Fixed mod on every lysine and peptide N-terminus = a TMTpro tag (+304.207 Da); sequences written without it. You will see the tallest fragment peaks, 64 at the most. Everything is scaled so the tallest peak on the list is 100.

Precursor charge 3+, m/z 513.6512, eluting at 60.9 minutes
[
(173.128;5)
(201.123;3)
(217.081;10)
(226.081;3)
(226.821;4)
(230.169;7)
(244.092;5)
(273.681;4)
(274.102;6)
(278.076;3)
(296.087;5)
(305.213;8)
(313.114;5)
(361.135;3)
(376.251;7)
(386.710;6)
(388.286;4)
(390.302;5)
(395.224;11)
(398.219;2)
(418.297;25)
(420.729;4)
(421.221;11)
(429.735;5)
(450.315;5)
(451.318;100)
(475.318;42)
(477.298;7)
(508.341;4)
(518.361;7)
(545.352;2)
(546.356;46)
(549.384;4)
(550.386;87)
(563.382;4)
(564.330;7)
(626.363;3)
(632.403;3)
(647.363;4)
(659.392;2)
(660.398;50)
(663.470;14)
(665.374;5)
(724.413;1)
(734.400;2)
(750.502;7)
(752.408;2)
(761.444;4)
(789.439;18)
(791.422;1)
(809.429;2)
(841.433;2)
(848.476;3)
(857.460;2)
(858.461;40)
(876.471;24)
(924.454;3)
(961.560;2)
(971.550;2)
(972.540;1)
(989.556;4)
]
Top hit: LGANESLVK
How sure: 99%
Lower-ranked matches: nothing close
Modified residues: only the fixed ones
Theoretical neutral mass: 1537.9325 Da
Precursor error: -0.5 ppm
Share of listed intensity explained: 78%
Cleavages seen: 8 of 8
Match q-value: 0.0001
Source protein: Protein RecA (recA, P62212)
Position in protein: 37-45
Taxon: Bdellovibrio bacteriovorus
Precursor neutral mass: 1537.932 Da
Residues the ladder does not order: none
Assignments:
[
(173.128;5) "SL-CO internal"
(201.123;3) "SL internal"
(217.081;10) "ES internal"
(226.081;3) "NE-H2O internal"
(226.821;4) "unknown"
(230.169;7) "unknown"
(244.092;5) "NE internal"
(273.681;4) "unknown"
(274.102;6) "unknown"
(278.076;3) "unknown"
(296.087;5) "unknown"
(305.213;8) "cleaved tag"
(313.114;5) "unknown"
(361.135;3) "unknown"
(376.251;7) "unknown"
(386.710;6) "unknown"
(388.286;4) "unknown"
(390.302;5) "a1"
(395.224;11) "unknown"
(398.219;2) "unknown"
(418.297;25) "b1"
(420.729;4) "unknown"
(421.221;11) "unknown"
(429.735;5) "unknown"
(450.315;5) "unknown"
(451.318;100) "y1"
(475.318;42) "b2"
(477.298;7) "unknown"
(508.341;4) "unknown"
(518.361;7) "a3"
(545.352;2) "unknown"
(546.356;46) "b3"
(549.384;4) "unknown"
(550.386;87) "y2"
(563.382;4) "unknown"
(564.330;7) "unknown"
(626.363;3) "unknown"
(632.403;3) "a4"
(647.363;4) "unknown"
(659.392;2) "unknown"
(660.398;50) "b4"
(663.470;14) "y3"
(665.374;5) "unknown"
(724.413;1) "unknown"
(734.400;2) "unknown"
(750.502;7) "y4"
(752.408;2) "unknown"
(761.444;4) "a5"
(789.439;18) "b5"
(791.422;1) "unknown"
(809.429;2) "unknown"
(841.433;2) "unknown"
(848.476;3) "a6"
(857.460;2) "unknown"
(858.461;40) "b6-H2O"
(876.471;24) "b6"
(924.454;3) "unknown"
(961.560;2) "a7"
(971.550;2) "b7-H2O"
(972.540;1) "unknown"
(989.556;4) "b7"
]

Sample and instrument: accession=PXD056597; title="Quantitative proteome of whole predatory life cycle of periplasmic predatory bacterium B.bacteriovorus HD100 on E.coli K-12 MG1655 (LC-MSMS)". The sample was prepared from Bdellovibrio bacteriovorus HD100. Sample conditions: strain: HD100 and K-12 MG1655; material: cell pellet; genotype: wild type; medium: Ca/HEPES buffer. The proteins underwent trypsin digestion. Recorded on Orbitrap Fusion Lumos.